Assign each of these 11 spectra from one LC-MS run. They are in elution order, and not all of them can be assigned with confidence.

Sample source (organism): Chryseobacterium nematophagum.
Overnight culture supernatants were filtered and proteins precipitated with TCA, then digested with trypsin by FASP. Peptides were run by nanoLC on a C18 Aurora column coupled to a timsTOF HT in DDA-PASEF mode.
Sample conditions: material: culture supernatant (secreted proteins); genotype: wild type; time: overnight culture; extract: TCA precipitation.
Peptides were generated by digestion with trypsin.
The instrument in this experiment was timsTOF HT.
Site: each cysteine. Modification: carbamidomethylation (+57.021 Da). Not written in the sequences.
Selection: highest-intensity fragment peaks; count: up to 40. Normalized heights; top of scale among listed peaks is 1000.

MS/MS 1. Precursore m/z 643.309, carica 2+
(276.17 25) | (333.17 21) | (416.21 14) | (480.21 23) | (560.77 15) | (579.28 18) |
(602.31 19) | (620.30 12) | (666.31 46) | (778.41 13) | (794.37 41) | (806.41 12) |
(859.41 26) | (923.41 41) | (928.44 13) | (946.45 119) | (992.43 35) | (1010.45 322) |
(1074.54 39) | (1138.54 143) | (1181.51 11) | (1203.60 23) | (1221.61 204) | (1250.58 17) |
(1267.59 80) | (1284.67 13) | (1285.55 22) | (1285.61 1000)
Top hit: FKSEQSVM[Oxidation]GQ[Deamidated]K
Confidence: confident
Alternatives: none close
Peak assignments: y3 +GQ[Deamidated]K = 333.17 | y4 +M[Oxidation] = 480.21 | y5 +V = 579.28 | y6 +S = 666.31 | y7 +Q = 794.37 | y8 +E = 923.41 | y10 +KS = 1138.54 | b2 +FK = 276.17 | b5 +SEQ = 620.30 | b7 +SV = 806.41 | y4-CH4SO = 416.21 | y6-CH4SO = 602.31 | y8-CH4SO = 859.41 | y9-CH4SO = 946.45 | y10-CH4SO = 1074.54 | y10-H2O^2+ = 560.77 | a7 = 778.41 | parent = 1285.61

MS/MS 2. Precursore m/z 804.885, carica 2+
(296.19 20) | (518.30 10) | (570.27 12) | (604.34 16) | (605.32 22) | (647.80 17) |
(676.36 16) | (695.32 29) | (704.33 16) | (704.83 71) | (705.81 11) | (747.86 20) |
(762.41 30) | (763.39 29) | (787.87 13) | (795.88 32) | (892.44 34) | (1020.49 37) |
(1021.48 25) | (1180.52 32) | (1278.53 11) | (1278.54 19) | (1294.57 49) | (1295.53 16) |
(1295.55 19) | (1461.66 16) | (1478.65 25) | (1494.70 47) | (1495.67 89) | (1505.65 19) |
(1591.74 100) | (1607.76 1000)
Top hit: ISLNCEESASNKQ[Deamidated]K
Confidence: possible
Alternatives: ISLNCEESASN[Deamidated]KQK [unlikely]
Peak assignments under the best match: y4 = 518.30 | y5 +S = 605.32 | y6 +A = 676.36 | y7 +S = 763.39 | y8 +E = 892.44 | y9 +E = 1021.48 | y11 +NC = 1295.55 | y12^2+ +L = 704.83 | y13 +S = 1495.67 | y11-NH3 = 1278.53 | y13-NH3 = 1478.65 | b3-H2O = 296.19 | b5-H2O = 570.27 | parent-H2O^2+ = 795.88

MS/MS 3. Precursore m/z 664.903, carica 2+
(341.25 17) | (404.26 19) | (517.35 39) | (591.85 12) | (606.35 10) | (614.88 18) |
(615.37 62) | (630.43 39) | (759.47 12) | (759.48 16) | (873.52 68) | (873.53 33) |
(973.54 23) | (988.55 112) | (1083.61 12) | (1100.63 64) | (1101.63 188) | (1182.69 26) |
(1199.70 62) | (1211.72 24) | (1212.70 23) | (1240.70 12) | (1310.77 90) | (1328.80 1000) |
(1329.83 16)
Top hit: VKIDNQ[Deamidated]IITRK
Confidence: probable
Alternatives: none close
Peak assignments: y3 +TRK = 404.26 | y4 +I = 517.35 | y5 +I = 630.43 | y6 +Q[Deamidated] = 759.47 | y7 +N = 873.52 | y8 +D = 988.55 | y9 +I = 1101.63 | y10^2+ +K = 615.37 | b3 +VKI = 341.25 | b10 = 1182.69 | b10^2+ = 591.85 | y9-H2O = 1083.61 | y10-H2O = 1211.72 | y10-NH3 = 1212.70 | y10-H2O^2+ = 606.35 | parent = 1328.80

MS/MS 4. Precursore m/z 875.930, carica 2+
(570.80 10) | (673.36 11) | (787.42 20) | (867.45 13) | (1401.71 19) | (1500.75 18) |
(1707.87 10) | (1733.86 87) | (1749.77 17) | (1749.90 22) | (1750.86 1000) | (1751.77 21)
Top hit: SYVGWQ[Deamidated]KNNPSNSIR
Confidence: possible
Alternatives: SYVGWQKN[Deamidated]NPSNSIR [unlikely]
Peak assignments under the best match: y6 = 673.36 | y7 +N = 787.42 | y12 = 1401.71 | y13 +V = 1500.75 | y10-H2O^2+ = 570.80 | parent = 1750.86

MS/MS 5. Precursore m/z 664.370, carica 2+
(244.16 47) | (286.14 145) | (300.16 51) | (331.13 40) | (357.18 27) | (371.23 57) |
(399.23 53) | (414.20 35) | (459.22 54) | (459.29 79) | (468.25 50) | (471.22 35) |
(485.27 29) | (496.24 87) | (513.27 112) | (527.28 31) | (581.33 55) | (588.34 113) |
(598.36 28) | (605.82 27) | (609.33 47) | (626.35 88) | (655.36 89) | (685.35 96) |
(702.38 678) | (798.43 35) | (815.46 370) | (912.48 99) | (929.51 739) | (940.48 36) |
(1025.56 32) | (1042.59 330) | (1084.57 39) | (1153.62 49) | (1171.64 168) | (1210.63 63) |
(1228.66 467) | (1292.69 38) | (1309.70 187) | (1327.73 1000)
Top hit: VGELNINESKPK
Confidence: confident
Alternatives: none close
Peak assignments: y2 +PK = 244.16 | y4 +SK = 459.29 | y5 +E = 588.34 | y6 +N = 702.38 | y7 +I = 815.46 | y8 +N = 929.51 | y9 +L = 1042.59 | y10 +E = 1171.64 | y11 +G = 1228.66 | b3 +VGE = 286.14 | b4 +L = 399.23 | b5 +N = 513.27 | b6 +I = 626.35 | b10 = 1084.57 | y6-NH3 = 685.35 | y7-NH3 = 798.43 | y8-NH3 = 912.48 | y9-NH3 = 1025.56 | y10-H2O = 1153.62 | y11-H2O^2+ = 605.82 | b5-NH3 = 496.24 | b6-NH3 = 609.33 | a4 = 371.23 | a5 = 485.27 | a6 = 598.36 | parent-H2O^2+ = 655.36 | parent = 1327.73 | internal GEL = 300.16 | internal NES = 331.13 | internal ELN = 357.18 | internal GELN = 414.20 | internal NESK = 459.22 | internal NINE = 471.22

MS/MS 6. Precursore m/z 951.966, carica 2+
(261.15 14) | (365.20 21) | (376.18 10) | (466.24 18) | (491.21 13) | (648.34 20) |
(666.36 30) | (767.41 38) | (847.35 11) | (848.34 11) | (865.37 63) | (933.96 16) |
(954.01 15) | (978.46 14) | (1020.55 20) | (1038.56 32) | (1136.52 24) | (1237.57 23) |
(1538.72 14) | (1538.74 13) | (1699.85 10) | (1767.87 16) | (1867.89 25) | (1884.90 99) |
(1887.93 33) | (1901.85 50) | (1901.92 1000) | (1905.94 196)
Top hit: NHLTSLTGTLPNYDN[Deamidated]NK
Confidence: probable
Alternatives: NHLTSLTGTLPNYDNN[Deamidated]K [unlikely]
Peak assignments under the best match: y2 +NK = 261.15 | y3 +N[Deamidated] = 376.18 | y4 +D = 491.21 | y7 +PNY = 865.37 | y8 +L = 978.46 | y10 +GT = 1136.52 | y11 +T = 1237.57 | y14 +TSL = 1538.72 | b3 +NHL = 365.20 | b4 +T = 466.24 | b6 +SL = 666.36 | b7 +T = 767.41 | b10 +GTL = 1038.56 | y7-H2O = 847.35 | y7-NH3 = 848.34 | b6-H2O = 648.34 | b10-H2O = 1020.55

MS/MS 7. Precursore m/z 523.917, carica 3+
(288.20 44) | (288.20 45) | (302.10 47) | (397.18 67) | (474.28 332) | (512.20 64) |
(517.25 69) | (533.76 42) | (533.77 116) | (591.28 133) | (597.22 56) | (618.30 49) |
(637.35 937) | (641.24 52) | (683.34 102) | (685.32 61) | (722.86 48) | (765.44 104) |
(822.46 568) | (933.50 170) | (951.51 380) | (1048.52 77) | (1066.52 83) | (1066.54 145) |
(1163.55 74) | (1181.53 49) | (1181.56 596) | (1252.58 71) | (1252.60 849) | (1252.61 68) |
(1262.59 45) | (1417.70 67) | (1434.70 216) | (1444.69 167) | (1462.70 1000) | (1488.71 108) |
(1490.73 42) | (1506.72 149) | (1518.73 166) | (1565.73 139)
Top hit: TN[Deamidated]ASNEEGKYWLR with an M+1 precursor
Confidence: likely
Alternatives: TNASN[Deamidated]EEGKYWLR with an M+1 precursor [unlikely]
Peak assignments under the best match: y2 +LR = 288.20 | y3 +W = 474.28 | y4 +Y = 637.35 | y5 +K = 765.44 | y6 +G = 822.46 | y7 +E = 951.51 | y7-H2O = 933.50

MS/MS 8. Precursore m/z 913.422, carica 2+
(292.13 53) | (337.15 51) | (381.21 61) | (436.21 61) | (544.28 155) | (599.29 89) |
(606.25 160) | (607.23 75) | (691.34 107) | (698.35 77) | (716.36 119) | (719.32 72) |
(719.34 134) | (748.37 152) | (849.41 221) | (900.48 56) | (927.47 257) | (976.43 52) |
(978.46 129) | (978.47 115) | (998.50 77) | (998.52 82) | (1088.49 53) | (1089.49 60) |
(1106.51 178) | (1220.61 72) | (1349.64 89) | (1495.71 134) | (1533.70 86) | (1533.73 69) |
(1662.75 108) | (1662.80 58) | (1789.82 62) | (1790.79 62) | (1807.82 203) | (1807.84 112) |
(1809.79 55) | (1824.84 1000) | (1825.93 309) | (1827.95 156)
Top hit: YQGQELQETGFYSFK with an M+1 precursor
Confidence: probable
Alternatives: none close
Peak assignments: y3 +SFK = 381.21 | y4 +Y = 544.28 | y5 +F = 691.34 | y6 +G = 748.37 | y7 +T = 849.41 | y8 +E = 978.46 | y9 +Q = 1106.51 | y13 = 1533.73 | b2 +YQ = 292.13 | b5 +GQE = 606.25 | b6 +L = 719.34 | b8 +QE = 976.43 | y9-H2O = 1088.49 | y9-NH3 = 1089.49 | parent = 1824.84

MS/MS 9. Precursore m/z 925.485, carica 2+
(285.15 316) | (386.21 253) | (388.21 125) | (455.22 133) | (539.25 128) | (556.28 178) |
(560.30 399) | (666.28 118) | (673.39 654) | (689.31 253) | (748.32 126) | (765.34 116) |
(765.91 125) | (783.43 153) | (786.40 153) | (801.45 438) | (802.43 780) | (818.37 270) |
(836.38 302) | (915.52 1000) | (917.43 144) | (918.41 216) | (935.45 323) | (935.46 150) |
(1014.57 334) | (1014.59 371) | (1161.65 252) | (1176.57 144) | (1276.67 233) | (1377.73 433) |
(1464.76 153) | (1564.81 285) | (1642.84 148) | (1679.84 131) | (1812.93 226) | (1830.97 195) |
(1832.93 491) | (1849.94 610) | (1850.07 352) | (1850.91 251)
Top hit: AVNTSTDFVIQ[Deamidated]LDNAIK
Confidence: probable
Alternatives: none close
Peak assignments: y5 = 560.30 | y6 +L = 673.39 | y7 +Q[Deamidated] = 802.43 | y8 +I = 915.52 | y9 +V = 1014.59 | y10 +F = 1161.65 | y11 +D = 1276.67 | y12 +T = 1377.73 | y13 +S = 1464.76 | y15 +NT = 1679.84 | b3 +AVN = 285.15 | b4 +T = 386.21 | b7 +STD = 689.31 | b8 +F = 836.38 | b9 +V = 935.45 | b5-H2O = 455.22 | b6-H2O = 556.28 | b8-H2O = 818.37 | b9-H2O = 917.43 | b9-NH3 = 918.41 | parent = 1849.94

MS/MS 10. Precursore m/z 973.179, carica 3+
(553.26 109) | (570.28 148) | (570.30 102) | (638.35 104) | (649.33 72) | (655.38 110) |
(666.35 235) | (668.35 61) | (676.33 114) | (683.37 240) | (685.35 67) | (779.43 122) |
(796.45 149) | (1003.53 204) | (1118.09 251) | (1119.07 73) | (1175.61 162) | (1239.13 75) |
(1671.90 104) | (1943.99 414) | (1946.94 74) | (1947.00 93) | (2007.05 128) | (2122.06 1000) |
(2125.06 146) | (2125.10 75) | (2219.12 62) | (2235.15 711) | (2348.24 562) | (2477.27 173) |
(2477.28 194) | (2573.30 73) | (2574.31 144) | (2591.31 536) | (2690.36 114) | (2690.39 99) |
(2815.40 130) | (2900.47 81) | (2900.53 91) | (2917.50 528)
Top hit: LNVNELIN[Deamidated]GNYLISLDLDNGQKVTEK
Confidence: likely
Alternatives: none close
Peak assignments: y18 = 2007.05 | y19 +N[Deamidated] = 2122.06 | y20 +I = 2235.15 | y20^2+ = 1118.09 | y21 +L = 2348.24 | y22 +E = 2477.28 | y22^2+ = 1239.13 | y23 +N = 2591.31 | y24 +V = 2690.39 | b5 = 570.28 | b6 +L = 683.37 | b7 +I = 796.45 | b15 = 1671.90 | y23-H2O = 2573.30 | y23-NH3 = 2574.31 | b5-NH3 = 553.26 | b6-NH3 = 666.35 | b7-NH3 = 779.43 | a6 = 655.38 | parent = 2917.50

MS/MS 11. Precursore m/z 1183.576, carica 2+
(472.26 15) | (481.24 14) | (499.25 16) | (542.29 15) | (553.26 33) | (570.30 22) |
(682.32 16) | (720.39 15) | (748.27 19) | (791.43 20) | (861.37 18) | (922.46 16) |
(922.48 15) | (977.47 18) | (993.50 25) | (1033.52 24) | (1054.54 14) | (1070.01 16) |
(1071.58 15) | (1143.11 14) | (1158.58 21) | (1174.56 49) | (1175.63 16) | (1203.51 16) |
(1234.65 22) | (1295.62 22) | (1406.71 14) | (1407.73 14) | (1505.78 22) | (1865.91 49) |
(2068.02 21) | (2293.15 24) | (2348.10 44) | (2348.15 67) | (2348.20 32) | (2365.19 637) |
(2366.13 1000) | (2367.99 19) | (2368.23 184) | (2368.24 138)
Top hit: LDGNVACMVN[Deamidated]GAGLAMATMDIIK
Confidence: probable
Alternatives: none close
Peak assignments: y6 = 720.39 | y7 +A = 791.43 | y8 +M = 922.48 | y9 +A = 993.50 | y12 +AGL = 1234.65 | y14 +N[Deamidated]G = 1406.71 | y15 +V = 1505.78 | b5 = 499.25 | b6 +A = 570.30 | b8 +CM = 861.37 | b12 = 1203.51 | b5-H2O = 481.24 | b6-NH3 = 553.26 | a6 = 542.29 | parent-H2O^2+ = 1174.56 | parent = 2366.13